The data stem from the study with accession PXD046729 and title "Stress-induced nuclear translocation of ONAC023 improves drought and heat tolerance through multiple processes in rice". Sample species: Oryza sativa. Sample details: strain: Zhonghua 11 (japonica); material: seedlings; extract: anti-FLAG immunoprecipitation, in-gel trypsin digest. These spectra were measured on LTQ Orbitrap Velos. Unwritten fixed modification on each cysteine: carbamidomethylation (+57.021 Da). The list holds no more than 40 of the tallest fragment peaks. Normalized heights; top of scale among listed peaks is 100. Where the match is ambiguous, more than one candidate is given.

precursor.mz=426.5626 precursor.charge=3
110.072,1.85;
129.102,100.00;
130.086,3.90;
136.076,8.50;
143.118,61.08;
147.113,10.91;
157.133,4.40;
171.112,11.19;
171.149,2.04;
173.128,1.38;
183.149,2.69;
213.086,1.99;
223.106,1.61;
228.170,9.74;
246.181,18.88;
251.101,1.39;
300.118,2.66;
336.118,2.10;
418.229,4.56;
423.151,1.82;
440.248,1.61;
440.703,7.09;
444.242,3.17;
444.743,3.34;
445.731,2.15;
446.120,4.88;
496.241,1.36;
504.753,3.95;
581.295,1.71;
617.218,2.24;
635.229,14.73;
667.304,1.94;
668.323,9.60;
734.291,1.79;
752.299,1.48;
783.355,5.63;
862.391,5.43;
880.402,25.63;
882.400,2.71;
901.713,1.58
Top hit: VK[+42.0106]KDPS[+79.9663]GVVVK (0.45); or VKK[+42.0106]DPS[+79.9663]GVVVK (0.40); or [+42.0106]-VKKDPS[+79.9663]GVVVK (0.10)
The doubt is over which residue is modified.
Fragment ions, assuming the first:
y1 147.113
y2 246.181
y3(2+) 173.128
y6 668.323
y8 880.402
y8(2+) 440.703
y9(2+) 504.753
y1-18 129.102
y1-17 130.086
y2-18 228.170
y8-18 862.391
y9-17(2+) 496.241
y10-17(2+) 581.295
b8-98(2+) 418.229
imm K(ac) 143.118